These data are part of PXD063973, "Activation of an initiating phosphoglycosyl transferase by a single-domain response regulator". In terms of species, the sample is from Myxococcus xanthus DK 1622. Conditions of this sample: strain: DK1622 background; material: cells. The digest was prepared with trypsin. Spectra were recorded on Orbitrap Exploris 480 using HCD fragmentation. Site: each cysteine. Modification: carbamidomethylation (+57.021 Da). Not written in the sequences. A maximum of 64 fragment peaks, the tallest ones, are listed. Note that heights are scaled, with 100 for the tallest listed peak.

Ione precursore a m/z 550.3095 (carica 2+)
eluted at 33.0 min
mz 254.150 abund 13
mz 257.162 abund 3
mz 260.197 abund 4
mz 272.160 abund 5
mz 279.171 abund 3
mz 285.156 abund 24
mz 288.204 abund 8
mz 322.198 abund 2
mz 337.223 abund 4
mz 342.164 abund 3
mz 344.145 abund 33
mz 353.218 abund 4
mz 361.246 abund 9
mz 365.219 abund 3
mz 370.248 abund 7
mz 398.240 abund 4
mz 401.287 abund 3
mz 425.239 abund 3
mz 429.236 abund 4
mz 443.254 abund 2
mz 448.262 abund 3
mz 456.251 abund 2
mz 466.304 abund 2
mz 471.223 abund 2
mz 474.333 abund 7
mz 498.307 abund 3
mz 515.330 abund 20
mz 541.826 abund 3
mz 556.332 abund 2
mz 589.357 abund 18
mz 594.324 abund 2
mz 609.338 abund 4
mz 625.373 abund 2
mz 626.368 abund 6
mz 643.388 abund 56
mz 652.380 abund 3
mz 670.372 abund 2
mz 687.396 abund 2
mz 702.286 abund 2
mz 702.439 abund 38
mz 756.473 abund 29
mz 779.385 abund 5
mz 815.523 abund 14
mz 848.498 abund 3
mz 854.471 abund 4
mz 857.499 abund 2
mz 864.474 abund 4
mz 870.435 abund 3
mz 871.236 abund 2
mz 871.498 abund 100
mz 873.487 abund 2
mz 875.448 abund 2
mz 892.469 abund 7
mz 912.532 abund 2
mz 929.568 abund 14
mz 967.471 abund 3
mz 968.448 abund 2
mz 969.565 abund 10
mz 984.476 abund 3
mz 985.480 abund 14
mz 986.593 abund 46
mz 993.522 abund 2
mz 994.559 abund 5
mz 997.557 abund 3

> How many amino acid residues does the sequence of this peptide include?
Number of residues: 9.

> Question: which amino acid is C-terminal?
Arginine [R].

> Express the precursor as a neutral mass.
Take the m/z, subtract 1.00728, multiply what remains by 2, and you get 1098.604 Da.

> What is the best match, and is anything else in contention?
1. DIDIQNLLR	99%

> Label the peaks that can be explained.
288.204 [y2] | 322.198 [y5 2+] | 344.145 [b3] | 401.287 [y3] | 471.223 [DIQN internal] | 498.307 [y4-NH3] | 515.330 [y4] | 626.368 [y5-NH3] | 643.388 [y5] | 756.473 [y6] | 854.471 [y7-NH3] | 871.498 [y7]
Another precursor seems to contribute: IGNLLDITLK (2+), giving 260.197 [y2] | 285.156 [b3] | 361.246 [y3] | 398.240 [b4] | 589.357 [y5] | 702.439 [y6] | 815.523 [y7] | 929.568 [y8] | 986.593 [y9]